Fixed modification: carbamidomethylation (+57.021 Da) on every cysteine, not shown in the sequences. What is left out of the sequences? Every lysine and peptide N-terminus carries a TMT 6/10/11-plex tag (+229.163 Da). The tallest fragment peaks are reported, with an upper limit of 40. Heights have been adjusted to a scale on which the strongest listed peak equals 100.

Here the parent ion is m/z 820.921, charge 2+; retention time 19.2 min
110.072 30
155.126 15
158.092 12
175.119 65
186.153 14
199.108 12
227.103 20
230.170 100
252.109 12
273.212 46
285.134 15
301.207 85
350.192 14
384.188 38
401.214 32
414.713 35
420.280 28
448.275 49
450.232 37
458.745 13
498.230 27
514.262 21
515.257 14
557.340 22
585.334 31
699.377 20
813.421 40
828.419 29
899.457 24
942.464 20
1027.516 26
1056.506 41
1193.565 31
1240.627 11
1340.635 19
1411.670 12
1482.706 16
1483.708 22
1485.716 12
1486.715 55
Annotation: 175.119 y1 +R; 401.214 y3 +PE; 515.257 y4 +N; 813.421 y7 +AQV; 942.464 y8 +E; 1056.506 y9 +N; 1193.565 y10 +H; 1340.635 y11 +F; 301.207 b1 +A; 448.275 b2 +F; 585.334 b3 +H; 699.377 b4 +N; 828.419 b5 +E; 899.457 b6 +A; 450.232 b6++; 1027.516 b7 +Q; 514.262 b7++; 1240.627 b9 +VN; 158.092 y1-NH3; 384.188 y3-NH3; 498.230 y4-NH3; 273.212 a1; 420.280 a2; 557.340 a3; 199.108 int(PE-CO); 227.103 int(PE); 252.109 int(HN); 285.134 int(FH); 110.072 H immonium; 230.170 cleaved tag
Peptide matches: {"AFHNEAQVNPER": "almost certain"}
Monoisotopic mass: 1639.8270 Da
Protein: T-complex protein 1 subunit alpha (TCP1, P17987)
Organism: Homo sapiens
Order not fixed by the main ion series: P10-E11

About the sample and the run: Sample organism: Homo sapiens. Sample conditions: run type: fraction series; material: cells; fraction: 2. Proteins were digested with trypsin. The measurements used Q Exactive HF as the mass spectrometer and HCD for fragmentation.